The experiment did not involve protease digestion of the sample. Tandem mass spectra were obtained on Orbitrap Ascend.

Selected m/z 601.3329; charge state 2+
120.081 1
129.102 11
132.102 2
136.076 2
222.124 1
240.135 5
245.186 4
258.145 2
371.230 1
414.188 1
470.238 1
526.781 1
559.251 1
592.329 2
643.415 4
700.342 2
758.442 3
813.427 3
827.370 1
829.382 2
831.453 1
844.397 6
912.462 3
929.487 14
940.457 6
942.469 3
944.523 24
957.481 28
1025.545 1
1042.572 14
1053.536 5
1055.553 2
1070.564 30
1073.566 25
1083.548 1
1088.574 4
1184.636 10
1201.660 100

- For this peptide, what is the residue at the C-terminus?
  Leucine or isoleucine, written L/I.

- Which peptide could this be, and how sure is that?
  KEWDREILL
Probability correct: 99%
Next best: none found

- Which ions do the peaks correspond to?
  y1 132.102
b2-18 240.135
y2 245.186
b2 258.145
b6-17^2+ 414.188
b7-18^2+ 470.238
b8-18^2+ 526.781
b4 559.251
precursor-18^2+ 592.329
y5 643.415
y6 758.442
b6-17 827.370
b6 844.397
a7 929.487
b7-17 940.457
y7 944.523
b7 957.481
a8 1042.572
b8-17 1053.536
y8-18 1055.553
b8 1070.564
y8 1073.566
precursor 1201.660